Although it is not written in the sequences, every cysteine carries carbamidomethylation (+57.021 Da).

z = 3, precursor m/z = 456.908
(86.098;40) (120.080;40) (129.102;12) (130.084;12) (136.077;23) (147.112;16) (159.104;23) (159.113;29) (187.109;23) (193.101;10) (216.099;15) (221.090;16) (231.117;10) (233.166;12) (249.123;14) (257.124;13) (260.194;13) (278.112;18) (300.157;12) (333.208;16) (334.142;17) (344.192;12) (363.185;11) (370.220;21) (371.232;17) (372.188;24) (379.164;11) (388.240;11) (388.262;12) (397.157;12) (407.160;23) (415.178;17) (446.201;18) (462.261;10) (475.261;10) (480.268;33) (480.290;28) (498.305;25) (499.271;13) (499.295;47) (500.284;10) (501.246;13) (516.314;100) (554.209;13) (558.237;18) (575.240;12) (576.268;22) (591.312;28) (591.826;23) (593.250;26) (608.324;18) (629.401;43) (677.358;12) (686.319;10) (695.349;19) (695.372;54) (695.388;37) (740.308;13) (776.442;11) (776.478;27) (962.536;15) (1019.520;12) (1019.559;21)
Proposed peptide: SVYGGEFIQQLK (0.99)
Calculated mass: 1367.7085 Da; Intensity explained: 51%; Bonds covered: 9 of 11; Protein match: Regulation of nuclear pre-mRNA domain-containing protein 1B (RPRD1B, Q9NQG5); Location: 115-126; Organism: Homo sapiens; Order taken from the database: S1-V2, G5-E6
Annotated peaks:
(86.098;40)(L/I immonium) (120.080;40)(F immonium) (129.102;12)(y1-H2O) (130.084;12)(y1-NH3) (136.077;23)(Y immonium) (147.112;16)(y1) (159.104;23)(?) (159.113;29)(a2) (187.109;23)(b2) (193.101;10)(?) (216.099;15)(?) (221.090;16)(?) (231.117;10)(?) (233.166;12)(?) (249.123;14)(?) (257.124;13)(internal QQ) (260.194;13)(y2) (278.112;18)(internal YGG) (300.157;12)(?) (333.208;16)(?) (334.142;17)(internal GEF) (344.192;12)(?) (363.185;11)(?) (370.220;21)(?) (371.232;17)(y3-NH3) (372.188;24)(?) (379.164;11)(?) (388.240;11)(?) (388.262;12)(y3) (397.157;12)(?) (407.160;23)(internal YGGE) (415.178;17)(?) (446.201;18)(b5-H2O) (462.261;10)(?) (475.261;10)(?) (480.268;33)(?) (480.290;28)(?) (498.305;25)(y4-H2O) (499.271;13)(?) (499.295;47)(y4-NH3) (500.284;10)(?) (501.246;13)(?) (516.314;100)(y4) (554.209;13)(?) (558.237;18)(?) (575.240;12)(b6-H2O) (576.268;22)(?) (591.312;28)(?) (591.826;23)(y10++) (593.250;26)(b6) (608.324;18)(?) (629.401;43)(y5) (677.358;12)(?) (686.319;10)(?) (695.349;19)(?) (695.372;54)(?) (695.388;37)(?) (740.308;13)(?) (776.442;11)(?) (776.478;27)(y6) (962.536;15)(y8) (1019.520;12)(?) (1019.559;21)(y9)

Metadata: The sample material stems from Homo sapiens. Sample details: strain: 414C2 induced pluripotent stem cell line; material: cells. For digestion, trypsin was used. The instrument in this experiment was TripleTOF 5600.